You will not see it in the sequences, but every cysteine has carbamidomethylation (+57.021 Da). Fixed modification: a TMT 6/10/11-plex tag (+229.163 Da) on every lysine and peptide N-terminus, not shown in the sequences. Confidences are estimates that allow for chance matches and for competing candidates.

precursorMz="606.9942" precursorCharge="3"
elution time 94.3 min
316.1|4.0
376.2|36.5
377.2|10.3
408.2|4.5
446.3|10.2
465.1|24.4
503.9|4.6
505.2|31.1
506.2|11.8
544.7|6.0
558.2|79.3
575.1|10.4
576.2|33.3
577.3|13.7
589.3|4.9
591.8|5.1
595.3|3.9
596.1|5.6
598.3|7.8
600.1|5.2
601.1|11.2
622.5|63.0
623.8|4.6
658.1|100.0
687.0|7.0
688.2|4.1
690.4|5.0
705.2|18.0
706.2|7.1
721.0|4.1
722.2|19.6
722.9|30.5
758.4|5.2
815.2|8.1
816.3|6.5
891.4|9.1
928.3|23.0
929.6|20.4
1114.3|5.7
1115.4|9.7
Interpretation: EEAQQLWEAEK (0.99)
PTMs: only the fixed ones
Formula: C75[13C]8H129N17[15N]2O26
Calculated monoisotopic mass: 1817.9565 Da
Precursor mass error: +2.3 ppm
Matched intensity: 74%
Measured neutral mass: 1817.961 Da
Residues whose order the peaks leave open: E1-Q5
Annotation:
376.2 → y1
377.2 → y1 13C
408.2 → b5 2+
446.3 → y5 2+
465.1 → b6 2+
505.2 → y2
506.2 → y2 13C
558.2 → b7 2+ or y3-H2O
576.2 → y3
577.3 → y3 13C
601.1 → precursor-H2O 3+
622.5 → b8 2+
658.1 → b9 2+
705.2 → y4
706.2 → y4 13C
815.2 → b5
891.4 → y5
928.3 → b6
1114.3 → b7

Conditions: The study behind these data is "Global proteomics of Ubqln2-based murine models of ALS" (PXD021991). The study covers Homo sapiens and Mus musculus. Experimental condition: material: hippocampus; tmt channels: Ubqln2 knockout and wild type littermates mixed; method: TMT10-plex SPS-MS3, Orbitrap Fusion; fraction: 9. The protease used was trypsin. MS/MS fragmentation: CID. Fragment masses are of low resolution, good to about 0.5 m/z.